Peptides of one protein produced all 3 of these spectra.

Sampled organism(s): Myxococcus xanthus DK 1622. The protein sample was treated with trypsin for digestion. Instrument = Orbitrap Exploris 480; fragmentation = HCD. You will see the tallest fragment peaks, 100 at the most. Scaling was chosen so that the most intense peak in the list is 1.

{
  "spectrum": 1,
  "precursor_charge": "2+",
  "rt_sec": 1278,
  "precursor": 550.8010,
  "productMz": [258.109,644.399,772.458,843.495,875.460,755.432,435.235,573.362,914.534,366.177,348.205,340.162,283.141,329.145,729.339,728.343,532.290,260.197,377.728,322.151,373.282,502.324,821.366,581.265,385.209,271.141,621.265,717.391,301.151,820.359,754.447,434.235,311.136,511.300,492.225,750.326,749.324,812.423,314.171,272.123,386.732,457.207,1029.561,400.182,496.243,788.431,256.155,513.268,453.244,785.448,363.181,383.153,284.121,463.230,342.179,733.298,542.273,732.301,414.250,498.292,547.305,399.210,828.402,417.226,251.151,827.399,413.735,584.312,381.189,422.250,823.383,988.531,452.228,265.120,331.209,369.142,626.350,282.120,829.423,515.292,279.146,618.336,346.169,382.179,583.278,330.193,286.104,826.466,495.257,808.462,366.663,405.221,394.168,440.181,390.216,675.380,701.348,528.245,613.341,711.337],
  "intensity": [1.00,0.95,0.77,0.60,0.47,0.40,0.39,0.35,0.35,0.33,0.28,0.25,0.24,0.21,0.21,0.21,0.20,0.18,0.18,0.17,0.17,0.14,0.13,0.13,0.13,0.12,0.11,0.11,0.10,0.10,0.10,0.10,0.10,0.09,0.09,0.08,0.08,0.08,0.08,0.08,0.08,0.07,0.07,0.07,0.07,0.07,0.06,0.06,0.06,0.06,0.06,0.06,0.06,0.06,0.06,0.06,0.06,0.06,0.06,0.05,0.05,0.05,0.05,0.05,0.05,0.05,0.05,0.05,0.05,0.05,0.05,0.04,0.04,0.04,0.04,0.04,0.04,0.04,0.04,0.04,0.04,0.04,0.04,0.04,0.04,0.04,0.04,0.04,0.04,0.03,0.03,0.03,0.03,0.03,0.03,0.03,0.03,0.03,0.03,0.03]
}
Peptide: ADAAQAAELLK - 99%
Identified fragments:
mz,ion
258.109,b3
260.197,y2
271.141,AAQ internal
272.123,AAE internal
301.151,a4
311.136,b4-H2O
314.171,AEL internal
329.145,b4
342.179,AAQA internal
373.282,y3
377.728,y7-H2O^2
385.209,AAEL internal
386.732,y7^2
400.182,QAAE internal
413.735,y8-NH3^2
422.250,y8^2
440.181,b5-NH3
457.207,b5
502.324,y4
528.245,b6
573.362,y5
581.265,b7-H2O
644.399,y6
754.447,y7-H2O
755.432,y7-NH3
772.458,y7
826.466,y8-NH3
843.495,y8
914.534,y9
1029.561,y10
Likely also present: SHGVAEFVAQEEMGR/3 at m/z 549.59, with b3 282.120, y3 363.181, b4 381.189, b5 452.228, y4 492.225, y5 621.265, b7 728.343, y6 749.324, y7 820.359

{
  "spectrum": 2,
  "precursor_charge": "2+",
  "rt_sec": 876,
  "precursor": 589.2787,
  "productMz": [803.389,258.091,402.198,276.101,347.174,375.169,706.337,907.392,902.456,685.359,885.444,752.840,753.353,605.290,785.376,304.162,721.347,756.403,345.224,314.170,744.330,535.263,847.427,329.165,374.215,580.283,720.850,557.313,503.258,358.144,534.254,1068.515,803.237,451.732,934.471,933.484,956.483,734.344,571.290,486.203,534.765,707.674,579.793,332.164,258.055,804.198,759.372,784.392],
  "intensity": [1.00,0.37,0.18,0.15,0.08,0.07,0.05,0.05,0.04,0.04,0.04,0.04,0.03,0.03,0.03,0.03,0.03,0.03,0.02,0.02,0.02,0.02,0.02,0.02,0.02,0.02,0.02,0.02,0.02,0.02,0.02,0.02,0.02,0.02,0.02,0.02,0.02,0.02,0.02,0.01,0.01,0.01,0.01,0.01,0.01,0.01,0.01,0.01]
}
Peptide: GSMVPTATEER - 99%
Identified fragments:
mz,ion
258.091,b3-H2O
276.101,b3
304.162,y2
347.174,a4
375.169,b4
402.198,y7^2
451.732,y8^2
534.254,y4
605.290,y5
706.337,y6
785.376,y7-H2O
803.389,y7
902.456,y8

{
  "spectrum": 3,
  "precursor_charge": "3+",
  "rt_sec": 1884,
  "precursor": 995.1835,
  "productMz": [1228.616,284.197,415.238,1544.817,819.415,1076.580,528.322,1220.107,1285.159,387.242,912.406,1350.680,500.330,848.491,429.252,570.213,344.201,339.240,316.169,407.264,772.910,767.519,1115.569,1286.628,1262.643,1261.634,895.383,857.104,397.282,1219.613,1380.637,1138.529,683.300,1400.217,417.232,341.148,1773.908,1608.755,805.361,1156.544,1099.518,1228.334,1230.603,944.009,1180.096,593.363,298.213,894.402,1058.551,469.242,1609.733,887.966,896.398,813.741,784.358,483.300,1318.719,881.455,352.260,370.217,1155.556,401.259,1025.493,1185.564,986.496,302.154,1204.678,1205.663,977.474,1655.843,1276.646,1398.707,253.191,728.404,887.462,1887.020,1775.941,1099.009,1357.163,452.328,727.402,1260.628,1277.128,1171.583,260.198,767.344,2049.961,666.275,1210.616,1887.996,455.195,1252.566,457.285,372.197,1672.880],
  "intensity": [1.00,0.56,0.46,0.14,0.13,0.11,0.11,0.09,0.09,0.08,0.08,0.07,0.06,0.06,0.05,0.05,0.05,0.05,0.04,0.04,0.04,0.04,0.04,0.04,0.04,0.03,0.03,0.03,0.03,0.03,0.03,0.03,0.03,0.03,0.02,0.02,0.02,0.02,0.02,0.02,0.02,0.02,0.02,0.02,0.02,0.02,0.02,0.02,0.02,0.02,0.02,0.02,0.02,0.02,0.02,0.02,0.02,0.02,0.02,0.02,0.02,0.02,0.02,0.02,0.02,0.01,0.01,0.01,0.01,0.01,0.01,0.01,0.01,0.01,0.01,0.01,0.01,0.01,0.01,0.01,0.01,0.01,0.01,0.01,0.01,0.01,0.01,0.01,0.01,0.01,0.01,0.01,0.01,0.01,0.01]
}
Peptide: AIVMIPENNDLTQPENKPMPSASVFIK - 99%
Identified fragments:
mz,ion
260.198,y2
284.197,b3
341.148,PEN internal
344.201,IVM internal
387.242,a4
407.264,y3
415.238,b4
457.285,IVMI internal
469.242,PENK internal
500.330,a5
528.322,b5
570.213,PENND internal
593.363,y5
683.300,PENNDL internal
772.910,y14^2
848.491,y8
887.462,y16^2
887.966,y16^2 iso1
944.009,y17^2
1058.551,y19^2
1076.580,y10
1115.569,y20^2
1171.583,y21-NH3^2
1180.096,y21^2
1204.678,y11
1210.616,b11
1219.613,y22-H2O^2
1220.107,y22-NH3^2
1228.616,y22^2
1230.603,b23-H2O^2
1276.646,y23-NH3^2
1285.159,y23^2
1318.719,y12
1350.680,y24^2
1400.217,y25^2
1544.817,y14
1655.843,y15-NH3
1672.880,y15
1773.908,y16
1887.020,y17

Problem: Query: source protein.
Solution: Type III secretion apparatus lipoprotein, YscJ/HrcJ family (MXAN_2439, Q1D9L4).

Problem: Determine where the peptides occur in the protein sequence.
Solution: ADAAQAAELLK (68-78), GSMVPTATEER (96-106), AIVMIPENNDLTQPENKPMPSASVFIK (132-158).

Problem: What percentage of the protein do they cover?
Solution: Residues covered: 49; residues in the protein: 272; coverage: 18%.